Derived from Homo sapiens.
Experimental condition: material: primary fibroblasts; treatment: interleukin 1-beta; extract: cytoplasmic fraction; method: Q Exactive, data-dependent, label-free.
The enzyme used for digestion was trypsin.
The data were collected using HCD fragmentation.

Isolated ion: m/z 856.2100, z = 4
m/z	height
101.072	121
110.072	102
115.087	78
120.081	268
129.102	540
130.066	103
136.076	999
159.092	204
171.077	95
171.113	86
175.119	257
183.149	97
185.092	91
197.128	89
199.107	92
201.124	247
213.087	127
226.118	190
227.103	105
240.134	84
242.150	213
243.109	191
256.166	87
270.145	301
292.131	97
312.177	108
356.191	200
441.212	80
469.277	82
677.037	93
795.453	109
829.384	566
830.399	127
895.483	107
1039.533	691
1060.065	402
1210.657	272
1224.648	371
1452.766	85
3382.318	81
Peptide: STVAALLQN[+0.9840]LYQPTGGQLLLDGKPLPQYEHR, probability 0.25 or STVAALLQ[+0.9840]NLYQPTGGQLLLDGKPLPQYEHR, probability 0.25 or STVAALLQNLYQPTGGQLLLDGKPLPQYEHR as its M+1 isotope, probability 0.20 or STVAALLQNLYQ[+0.9840]PTGGQLLLDGKPLPQYEHR, probability 0.20
Annotation for the first candidate:
136.076	Y immonium
1039.533	y8
829.384	y6
1060.065	y19²⁺
1224.648	y10
270.145	b3-H2O
175.119	y1
201.124	int(TV)
242.150	int(LQ)
356.191	int(GGQL)
243.109	int(GGQ)
226.118	int(QP)
101.072	Q immonium
312.177	y2
895.483	y15-NH3²⁺
110.072	H immonium
292.131	int(YQ)
171.077	b2-H2O
199.107	int(PT)
256.166	int(AAL)
171.113	int(VA)
1452.766	y12
441.212	y3